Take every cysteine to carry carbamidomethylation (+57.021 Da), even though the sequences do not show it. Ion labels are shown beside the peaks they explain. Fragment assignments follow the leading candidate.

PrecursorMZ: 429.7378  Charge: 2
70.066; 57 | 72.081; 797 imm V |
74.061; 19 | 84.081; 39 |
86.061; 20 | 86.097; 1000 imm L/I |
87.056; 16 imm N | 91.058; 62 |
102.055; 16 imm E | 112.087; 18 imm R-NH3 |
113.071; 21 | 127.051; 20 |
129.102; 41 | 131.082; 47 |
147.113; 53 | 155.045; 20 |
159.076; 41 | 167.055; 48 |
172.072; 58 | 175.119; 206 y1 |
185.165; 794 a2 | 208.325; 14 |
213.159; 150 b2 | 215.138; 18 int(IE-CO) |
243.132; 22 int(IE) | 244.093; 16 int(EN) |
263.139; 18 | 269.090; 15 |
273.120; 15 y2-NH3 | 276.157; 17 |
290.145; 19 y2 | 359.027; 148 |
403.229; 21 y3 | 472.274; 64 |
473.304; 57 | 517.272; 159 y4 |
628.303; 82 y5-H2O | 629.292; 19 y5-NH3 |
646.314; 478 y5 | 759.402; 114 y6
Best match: VIENLDR 0.99
Modifications: none
Calculated monoisotopic mass: 857.4607 Da
Precursor mass error: +0.4 ppm
Share of listed intensity explained: 82%
Backbone bonds with an ion: 6 of 6
Precursor neutral mass: 857.461 Da
Order not shown by the fragments: none

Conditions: The material is from Taeniopygia guttata. Cleavage enzyme: trypsin. The measurements used Q Exactive as the mass spectrometer and HCD for fragmentation.